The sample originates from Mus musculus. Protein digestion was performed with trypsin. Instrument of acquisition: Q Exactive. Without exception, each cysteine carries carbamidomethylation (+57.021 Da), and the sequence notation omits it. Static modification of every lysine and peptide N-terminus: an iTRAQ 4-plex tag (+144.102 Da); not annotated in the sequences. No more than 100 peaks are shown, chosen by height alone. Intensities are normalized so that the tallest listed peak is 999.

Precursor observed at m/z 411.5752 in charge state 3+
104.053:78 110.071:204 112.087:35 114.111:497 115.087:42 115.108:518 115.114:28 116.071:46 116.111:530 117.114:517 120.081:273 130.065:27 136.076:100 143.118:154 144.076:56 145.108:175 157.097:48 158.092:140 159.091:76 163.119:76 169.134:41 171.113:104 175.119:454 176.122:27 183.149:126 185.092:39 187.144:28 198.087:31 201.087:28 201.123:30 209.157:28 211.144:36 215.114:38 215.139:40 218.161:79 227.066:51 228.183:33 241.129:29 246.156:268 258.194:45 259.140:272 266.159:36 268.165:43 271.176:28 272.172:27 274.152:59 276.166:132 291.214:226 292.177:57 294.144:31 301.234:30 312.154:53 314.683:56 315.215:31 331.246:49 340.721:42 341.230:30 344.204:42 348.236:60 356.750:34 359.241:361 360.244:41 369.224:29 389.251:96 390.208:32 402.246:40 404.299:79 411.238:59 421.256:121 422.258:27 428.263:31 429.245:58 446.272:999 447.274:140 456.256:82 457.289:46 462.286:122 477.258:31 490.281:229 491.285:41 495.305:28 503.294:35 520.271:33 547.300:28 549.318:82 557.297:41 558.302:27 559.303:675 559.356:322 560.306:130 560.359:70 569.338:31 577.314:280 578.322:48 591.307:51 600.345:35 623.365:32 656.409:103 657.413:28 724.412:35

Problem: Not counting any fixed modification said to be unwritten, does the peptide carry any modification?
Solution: No, there is none to report.

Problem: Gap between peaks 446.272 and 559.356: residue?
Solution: It works out to 113.084, which fits leucine or isoleucine (L/I) (residue mass 113.084).

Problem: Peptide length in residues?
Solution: 10 residues long.

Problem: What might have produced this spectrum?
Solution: TLMSPLGITR
Estimated probability: 99%

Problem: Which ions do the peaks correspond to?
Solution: [(104.053, "immonium M"), (112.087, "immonium R-17"), (114.111, "reporter"), (115.108, "reporter"), (115.114, "reporter"), (116.111, "reporter"), (117.114, "reporter"), (143.118, "LG-28 internal"), (145.108, "tag ion"), (157.097, "SP-28 internal"), (158.092, "y1-17"), (171.113, "LG internal"), (175.119, "y1"), (176.122, "y1 isotope"), (183.149, "PL-28 internal"), (185.092, "SP internal"), (187.144, "IT-28 internal"), (211.144, "PL internal"), (215.139, "IT internal"), (218.161, "a1"), (246.156, "b1"), (259.140, "y2-17"), (268.165, "PLG internal"), (271.176, "y5-18^2+"), (276.166, "y2"), (331.246, "a2"), (341.230, "b2-18"), (359.241, "b2"), (360.244, "b2 isotope"), (389.251, "y3"), (428.263, "y4-18"), (429.245, "y4-17"), (446.272, "y4"), (447.274, "y4 isotope"), (462.286, "a3"), (490.281, "b3"), (491.285, "b3 isotope"), (549.318, "a4"), (559.303, "b4-18"), (559.356, "y5"), (560.306, "b4-18 isotope"), (560.359, "y5 isotope"), (577.314, "b4"), (578.322, "b4 isotope"), (656.409, "y6"), (657.413, "y6 isotope")]